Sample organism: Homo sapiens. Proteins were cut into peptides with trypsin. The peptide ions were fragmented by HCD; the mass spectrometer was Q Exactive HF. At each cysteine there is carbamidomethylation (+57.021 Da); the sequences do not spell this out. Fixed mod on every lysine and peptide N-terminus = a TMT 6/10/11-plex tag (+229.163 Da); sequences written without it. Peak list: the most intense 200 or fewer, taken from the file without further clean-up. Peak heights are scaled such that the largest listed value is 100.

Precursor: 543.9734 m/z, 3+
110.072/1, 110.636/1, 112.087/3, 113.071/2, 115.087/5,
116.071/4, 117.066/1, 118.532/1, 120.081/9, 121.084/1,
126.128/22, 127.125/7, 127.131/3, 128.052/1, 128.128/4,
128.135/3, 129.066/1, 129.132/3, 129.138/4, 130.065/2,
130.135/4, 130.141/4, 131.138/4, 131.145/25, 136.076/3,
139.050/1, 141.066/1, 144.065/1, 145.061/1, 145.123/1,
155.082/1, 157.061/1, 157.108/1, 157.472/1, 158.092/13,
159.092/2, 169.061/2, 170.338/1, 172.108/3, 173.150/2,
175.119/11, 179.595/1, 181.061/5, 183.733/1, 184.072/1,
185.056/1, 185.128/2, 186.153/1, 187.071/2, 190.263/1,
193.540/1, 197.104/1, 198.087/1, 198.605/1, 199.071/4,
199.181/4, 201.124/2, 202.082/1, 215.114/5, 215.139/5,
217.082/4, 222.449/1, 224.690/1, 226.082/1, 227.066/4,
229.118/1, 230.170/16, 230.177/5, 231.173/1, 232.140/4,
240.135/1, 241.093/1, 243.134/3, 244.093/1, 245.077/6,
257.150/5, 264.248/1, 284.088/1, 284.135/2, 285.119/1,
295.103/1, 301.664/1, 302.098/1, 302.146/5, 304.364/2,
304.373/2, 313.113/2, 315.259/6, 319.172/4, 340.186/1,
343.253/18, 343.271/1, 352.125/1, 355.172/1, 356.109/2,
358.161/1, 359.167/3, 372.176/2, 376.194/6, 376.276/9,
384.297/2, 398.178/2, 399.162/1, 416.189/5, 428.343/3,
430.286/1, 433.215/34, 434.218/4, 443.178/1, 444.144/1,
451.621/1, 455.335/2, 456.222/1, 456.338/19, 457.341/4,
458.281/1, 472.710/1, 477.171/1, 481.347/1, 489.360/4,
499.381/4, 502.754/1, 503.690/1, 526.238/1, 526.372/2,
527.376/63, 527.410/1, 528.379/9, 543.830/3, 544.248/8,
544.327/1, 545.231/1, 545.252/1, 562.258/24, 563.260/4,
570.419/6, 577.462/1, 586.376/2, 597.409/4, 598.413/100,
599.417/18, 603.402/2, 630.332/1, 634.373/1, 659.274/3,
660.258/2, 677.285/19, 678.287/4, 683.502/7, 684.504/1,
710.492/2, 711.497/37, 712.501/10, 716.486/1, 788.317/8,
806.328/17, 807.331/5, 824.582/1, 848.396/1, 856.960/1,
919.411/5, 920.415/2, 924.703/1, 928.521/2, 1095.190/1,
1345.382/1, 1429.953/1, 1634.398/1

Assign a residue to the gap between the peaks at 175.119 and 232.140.
Taking the difference yields 57.021, in agreement with glycine (G), residue mass 57.021.

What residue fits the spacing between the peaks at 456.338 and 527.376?
The gap comes to 71.038. The residue that fits is alanine (A), residue mass 71.037.

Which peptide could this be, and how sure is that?
LLAALLEDEGGSGR - 0.99

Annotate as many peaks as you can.
y_1 = 175.12; y_2 = 232.14; y_3 = 319.17; y_4 = 376.19; y_5 = 433.22; y_6 = 562.26; y_7 = 677.29; y_8 = 806.33; y_9 = 919.41; b_1 = 343.25; b_2 = 456.34; b_3 = 527.38; b_4 = 598.41; b_5 = 711.50; b_6 = 824.58; y_1-H2O = 157.11; y_1-NH3 = 158.09; y_2-NH3 = 215.11; y_3-NH3 = 302.15; y_4-NH3 = 359.17; y_4-H2O^2 = 179.60; y_5-NH3 = 416.19; y_7-H2O = 659.27; y_7-NH3 = 660.26; y_8-H2O = 788.32; a_1 = 315.26; a_2 = 428.34; a_3 = 499.38; a_4 = 570.42; a_5 = 683.50; GS-CO internal = 117.07; GS internal = 145.06; EG-H2O internal = 169.06; GGS-H2O internal = 184.07; LA internal = 185.13; EG internal = 187.07; GGS internal = 202.08; LE-CO internal = 215.14; ED-CO internal = 217.08; EGG-H2O internal = 226.08; ED-H2O internal = 227.07; LE internal = 243.13; EGG internal = 244.09; ED internal = 245.08; DEG-H2O internal = 284.09; DEG internal = 302.10; LED internal = 358.16; imm(R-NH3) = 112.09; tag ion = 230.17; reporter ion = 126.13; reporter ion = 127.13; reporter ion = 127.13; reporter ion = 128.13; reporter ion = 128.14; reporter ion = 129.13; reporter ion = 129.14; reporter ion = 130.14; reporter ion = 130.14; reporter ion = 131.14; reporter ion = 131.15; tag ion+i = 231.17; y_5+i = 434.22; b_2+i = 457.34; b_3+i = 528.38; y_6+i = 563.26; b_4+i = 599.42; y_7+i = 678.29; a_5+i = 684.50; b_5+i = 712.50; y_8+i = 807.33; y_9+i = 920.42

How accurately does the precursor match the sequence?
The mass error is +2.9 ppm, as the calculated m/z is 543.9718.

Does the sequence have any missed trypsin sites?
No missed sites.

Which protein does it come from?
Talin-1 (TLN1, Q9Y490), residues 593 to 606.